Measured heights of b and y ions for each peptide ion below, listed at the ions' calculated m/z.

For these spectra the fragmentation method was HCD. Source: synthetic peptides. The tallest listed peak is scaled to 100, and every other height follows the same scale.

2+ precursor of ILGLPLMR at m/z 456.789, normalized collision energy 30
175.119 5 y1
227.175 15 b2
258.652 3 y4^2+
284.197 22 b3
516.296 46 y4
629.380 3 y5
686.402 100 y6
799.486 26 y7

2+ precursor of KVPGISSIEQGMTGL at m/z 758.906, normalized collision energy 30
132.102 33 y1
189.123 46 y2
228.171 82 b2
290.171 100 y3
325.223 8 b3
421.212 10 y4
478.233 13 y5
495.329 26 b5
520.293 8 b10^2+
548.803 49 b11^2+
582.361 5 b6
606.292 18 y6
614.324 21 b12^2+
664.848 26 b13^2+
669.393 36 b7
693.358 23 b14^2+
735.334 5 y7
782.477 18 b8
911.520 26 b9
1039.578 23 b10
1096.600 44 b11
1227.640 41 b12
1289.641 46 y13
1328.688 8 b13
1385.709 5 b14

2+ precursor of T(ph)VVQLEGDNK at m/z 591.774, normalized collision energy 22
147.113 5 y1
261.156 13 y2
281.090 16 b2
376.183 5 y3
380.158 21 b3
402.198 9 y7^2+
433.204 36 y4
451.733 55 y8^2+
501.267 7 y9^2+
508.217 3 b4
562.247 45 y5
675.331 55 y6
750.343 3 b6
803.389 100 y7
902.458 91 y8
1001.526 25 y9

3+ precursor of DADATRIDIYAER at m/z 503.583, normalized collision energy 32
175.119 12 y1
187.071 17 b2
269.635 1 y4^2+
302.098 6 b3
304.162 2 y2
375.199 8 y3
518.283 4 y8^2+
538.262 12 y4
568.807 16 y9^2+
604.325 41 y10^2+
630.284 1 b6
651.346 10 y5
661.839 100 y11^2+
697.357 5 y12^2+
766.373 6 y6
858.395 7 b8
879.457 5 y7
971.479 2 b9

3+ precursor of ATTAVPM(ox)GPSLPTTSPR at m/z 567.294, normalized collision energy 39
173.092 33 b2
175.119 21 y1
272.172 9 y2
274.140 3 b3
329.680 11 y6^2+
345.177 5 b4
359.204 6 y3
460.251 11 y4
561.299 19 y5
628.819 15 y12^2+
658.352 100 y6
858.468 8 y8
955.521 9 y9
1012.542 31 y10
1256.630 4 y12